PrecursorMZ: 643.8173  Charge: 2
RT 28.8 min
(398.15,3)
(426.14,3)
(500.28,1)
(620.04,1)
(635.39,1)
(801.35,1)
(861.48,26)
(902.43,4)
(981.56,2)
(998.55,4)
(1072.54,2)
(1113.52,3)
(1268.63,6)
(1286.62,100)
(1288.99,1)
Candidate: (ac)-MDHPELYAIR
Conf.: 90%
Molecular formula: C57H87N15O17S | Calculated mass: 1285.6125 Da | Matched intensity: 87% | Bonds covered: 3 of 9 | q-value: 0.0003
Ions assigned: a3 398.15, b3 426.14, y5 635.39, y7 861.48, y8 998.55, parent 1286.62

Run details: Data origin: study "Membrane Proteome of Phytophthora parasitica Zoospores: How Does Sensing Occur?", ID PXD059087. Sample: Phytophthora nicotianae. The sample: material: zoospore flagella membrane fraction; time: zoospore stage; medium: V8 liquid medium, then 2% water agar for 7 days, zoospores released in water; extract: membrane-enriched (Mem-PER), SDS-PAGE gel band in-gel tryptic digest. Proteins were digested with trypsin. Spectrometer: timsTOF Pro.